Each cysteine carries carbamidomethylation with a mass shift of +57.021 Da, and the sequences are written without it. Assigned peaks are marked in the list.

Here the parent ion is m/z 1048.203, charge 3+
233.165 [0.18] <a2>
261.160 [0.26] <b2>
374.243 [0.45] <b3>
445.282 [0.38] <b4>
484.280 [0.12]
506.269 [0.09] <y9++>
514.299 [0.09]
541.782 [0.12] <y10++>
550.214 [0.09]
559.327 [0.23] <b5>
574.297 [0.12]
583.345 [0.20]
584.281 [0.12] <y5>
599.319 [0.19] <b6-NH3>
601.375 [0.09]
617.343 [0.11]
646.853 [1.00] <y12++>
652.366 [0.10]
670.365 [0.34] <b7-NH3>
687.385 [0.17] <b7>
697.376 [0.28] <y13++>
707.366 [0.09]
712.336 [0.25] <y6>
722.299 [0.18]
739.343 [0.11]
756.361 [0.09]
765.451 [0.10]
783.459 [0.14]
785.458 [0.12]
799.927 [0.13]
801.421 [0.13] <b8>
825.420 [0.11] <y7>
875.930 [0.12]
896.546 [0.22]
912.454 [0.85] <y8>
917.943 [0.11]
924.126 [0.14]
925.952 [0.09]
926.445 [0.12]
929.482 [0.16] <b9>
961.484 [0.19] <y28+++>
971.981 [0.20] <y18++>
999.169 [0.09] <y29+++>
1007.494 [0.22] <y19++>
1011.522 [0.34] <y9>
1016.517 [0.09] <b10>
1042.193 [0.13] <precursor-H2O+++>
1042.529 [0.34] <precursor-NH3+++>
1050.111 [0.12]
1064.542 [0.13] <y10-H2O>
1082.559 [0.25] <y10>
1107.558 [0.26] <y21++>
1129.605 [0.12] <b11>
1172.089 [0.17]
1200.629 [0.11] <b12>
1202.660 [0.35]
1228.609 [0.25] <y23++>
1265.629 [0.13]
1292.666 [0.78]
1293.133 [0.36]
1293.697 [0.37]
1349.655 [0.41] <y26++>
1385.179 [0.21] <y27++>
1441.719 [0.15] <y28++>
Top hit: FLLANGANQSLATEDGFTPLAVSLQQGHDK
Posterior probability: 99%
Matched intensity: 64% | Observed mass: 3141.587 Da

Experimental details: Biological source: Adineta vaga. Sample details: material: whole animal soluble protein extract. Proteolytic enzyme: trypsin. Instrument of acquisition: timsTOF Pro.